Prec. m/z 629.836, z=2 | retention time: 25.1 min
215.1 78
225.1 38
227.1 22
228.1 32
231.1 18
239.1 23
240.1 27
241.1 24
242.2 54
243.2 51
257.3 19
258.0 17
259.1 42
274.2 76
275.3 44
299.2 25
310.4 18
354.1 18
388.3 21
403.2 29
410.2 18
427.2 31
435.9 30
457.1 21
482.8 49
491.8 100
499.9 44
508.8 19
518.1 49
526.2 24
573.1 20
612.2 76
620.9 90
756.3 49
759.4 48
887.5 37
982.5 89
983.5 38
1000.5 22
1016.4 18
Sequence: ELEQKLDEVR
How sure: 0.99
PTMs: none
Elemental formula: C53H91N15O20
Monoisotopic mass: 1257.6565 Da
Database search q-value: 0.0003
Species: Bacillus subtilis
Residues the ladder does not order: E1-L2, K5-L6, V9-R10
Assignments:
215.1 a2
225.1 b2-H2O
274.2 y2
354.1 b3-H2O
403.2 y3
508.8 y8^2+
518.1 y4
620.9 precursor-H2O^2+
759.4 y6
887.5 y7
1016.4 y8

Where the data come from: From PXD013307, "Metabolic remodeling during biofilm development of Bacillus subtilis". The sample under study is from Bacillus subtilis subsp. subtilis NCIB 3610 = ATCC 6051 = DSM 10. Recorded for this sample: strain: NCIB 3610; material: pellicle biofilm cells; time: 32 h. Digestion was done with trypsin. The method of fragmentation was HCD. Fragment tolerance: 0.5 m/z.